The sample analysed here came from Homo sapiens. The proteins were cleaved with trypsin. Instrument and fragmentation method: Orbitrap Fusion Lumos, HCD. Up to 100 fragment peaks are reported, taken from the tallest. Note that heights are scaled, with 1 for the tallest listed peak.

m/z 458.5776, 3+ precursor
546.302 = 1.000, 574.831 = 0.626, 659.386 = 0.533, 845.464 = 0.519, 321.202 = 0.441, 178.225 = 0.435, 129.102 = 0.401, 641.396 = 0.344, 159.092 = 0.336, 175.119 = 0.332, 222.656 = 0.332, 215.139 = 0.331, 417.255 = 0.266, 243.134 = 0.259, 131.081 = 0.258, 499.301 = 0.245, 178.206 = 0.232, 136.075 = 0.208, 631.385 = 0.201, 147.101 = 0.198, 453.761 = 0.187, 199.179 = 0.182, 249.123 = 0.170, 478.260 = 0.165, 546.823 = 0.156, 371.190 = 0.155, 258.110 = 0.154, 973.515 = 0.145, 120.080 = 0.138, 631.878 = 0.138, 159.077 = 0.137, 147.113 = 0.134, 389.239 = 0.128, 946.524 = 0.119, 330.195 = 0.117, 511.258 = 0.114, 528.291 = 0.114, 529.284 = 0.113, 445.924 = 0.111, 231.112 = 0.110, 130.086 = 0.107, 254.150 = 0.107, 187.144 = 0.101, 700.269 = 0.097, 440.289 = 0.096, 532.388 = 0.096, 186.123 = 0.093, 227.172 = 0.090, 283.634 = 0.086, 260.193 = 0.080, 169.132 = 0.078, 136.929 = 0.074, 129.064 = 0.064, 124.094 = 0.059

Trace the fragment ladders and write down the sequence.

The precursor's neutral mass is 1372.711 Da, given m/z 458.5776 and charge 3+.

For the y series, read from the C-terminus and start from water plus a proton (19.018):
y1 175.119: +156.101 = R
y(n) 417.255: +242.136 = possibly E + L/I, or K + N (order not shown)
y(n) 546.302: +129.047 = E
y(n) 659.386: +113.084 = L/I
y(n) 845.464: +186.078 = W
y(n) 973.515: +128.051 = Q
From the final y ion to the whole peptide (MH+): 400.20 = an unassigned stretch

So far the sequence reads {400.20}QWLE{242.136}R, with masses in place of the unread parts. Any L could be I.

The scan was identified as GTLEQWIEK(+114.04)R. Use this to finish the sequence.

400.20: GTLE, 400.196 by calculation
242.136: K(+114.04), 242.138 by calculation
Peptide mass: 1372.710 Da (calculated).

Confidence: 99%
Fragment assignments: 175.119 is y1, 417.255 is y2, 546.302 is y3, 659.386 is y4, 330.195 is y4^2+, 845.464 is y5, 973.515 is y6, 159.077 is b2, 528.291 is y3-H2O, 478.260 is y6-H2O^2+, 254.150 is b3-H2O, 511.258 is b5-H2O, 131.081 is a2, 371.190 is LEQ internal, 159.092 is imm W